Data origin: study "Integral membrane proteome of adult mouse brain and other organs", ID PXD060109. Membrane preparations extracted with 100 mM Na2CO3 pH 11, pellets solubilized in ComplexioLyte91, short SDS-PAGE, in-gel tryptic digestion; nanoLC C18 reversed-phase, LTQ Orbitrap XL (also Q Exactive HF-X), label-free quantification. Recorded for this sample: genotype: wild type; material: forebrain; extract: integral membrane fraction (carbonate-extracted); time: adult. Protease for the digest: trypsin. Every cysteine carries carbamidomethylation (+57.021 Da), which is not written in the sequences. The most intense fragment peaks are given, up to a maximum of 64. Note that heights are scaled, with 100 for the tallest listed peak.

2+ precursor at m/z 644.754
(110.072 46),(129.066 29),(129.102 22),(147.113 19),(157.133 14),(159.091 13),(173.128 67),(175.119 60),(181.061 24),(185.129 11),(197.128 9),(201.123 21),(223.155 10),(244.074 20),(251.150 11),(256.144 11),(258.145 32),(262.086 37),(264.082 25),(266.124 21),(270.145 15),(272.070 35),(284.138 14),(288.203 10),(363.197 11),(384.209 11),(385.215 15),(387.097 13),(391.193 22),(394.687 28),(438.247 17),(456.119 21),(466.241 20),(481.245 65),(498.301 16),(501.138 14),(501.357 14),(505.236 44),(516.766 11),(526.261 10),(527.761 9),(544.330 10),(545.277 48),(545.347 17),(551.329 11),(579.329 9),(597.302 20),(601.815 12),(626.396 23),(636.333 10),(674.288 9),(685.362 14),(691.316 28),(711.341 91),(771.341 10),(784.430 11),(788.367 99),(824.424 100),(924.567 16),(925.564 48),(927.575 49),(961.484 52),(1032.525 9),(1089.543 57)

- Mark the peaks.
  y1 +R 175.119; y3 +TD 391.193; y4 +N 505.236; y5 +W 691.316; y6 +P 788.367; y6^2 394.687; b2 +[Gln->pyro-Glu]-QC 272.070; b3 +D 387.097; b4 +N 501.138; y5-NH3 674.288; y6-NH3 771.341; a2 244.074; Imm-W 159.091

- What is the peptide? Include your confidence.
  [Gln->pyro-Glu]-QCDNPWNTDR, very strong

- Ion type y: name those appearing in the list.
  y1, y3, y4, y5 and y6.

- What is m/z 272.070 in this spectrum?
  You are looking at b2 at m/z 272.070, which corresponds to the first 2 residues (QC), charge 1+.